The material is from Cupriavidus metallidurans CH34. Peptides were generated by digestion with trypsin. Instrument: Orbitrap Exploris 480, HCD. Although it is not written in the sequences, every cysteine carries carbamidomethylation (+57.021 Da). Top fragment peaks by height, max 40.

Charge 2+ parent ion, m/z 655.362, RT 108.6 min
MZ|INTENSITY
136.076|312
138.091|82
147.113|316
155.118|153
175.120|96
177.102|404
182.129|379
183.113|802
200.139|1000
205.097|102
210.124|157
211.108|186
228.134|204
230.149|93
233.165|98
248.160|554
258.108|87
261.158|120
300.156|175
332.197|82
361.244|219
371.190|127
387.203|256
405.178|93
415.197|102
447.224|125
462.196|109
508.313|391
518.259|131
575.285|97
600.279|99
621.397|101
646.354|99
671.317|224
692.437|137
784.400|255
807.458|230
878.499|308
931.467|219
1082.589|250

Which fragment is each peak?
147.113 = y_1+ +K, 248.160 = y_2+ +T, 361.244 = y_3+ +I, 508.313 = y_4+ +F, 621.397 = y_5+ +I, 692.437 = y_6+ +A, 807.458 = y_7+ +D, 878.499 = y_8+ +A, 1082.589 = y_10+ +GF, 228.134 = b_2+ +QV, 230.149 = y_2-H2O+, 210.124 = b_2-H2O+, 211.108 = b_2-NH3+, 415.197 = b_4-NH3+, 600.279 = b_6-H2O+, 671.317 = b_7-H2O+, 784.400 = b_8-H2O+, 931.467 = b_9-H2O+, 200.139 = a_2+, 646.354 = precursor-H2O++, 177.102 = internal-GF-CO, 205.097 = internal-GF, 233.165 = internal-IF-CO, 258.108 = internal-ADA, 261.158 = internal-IF, 300.156 = internal-DAI, 332.197 = internal-AIF, 371.190 = internal-ADAI, 405.178 = internal-FADA, 447.224 = internal-DAIF

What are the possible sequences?
1. QVGFADAIFITK	high, 99%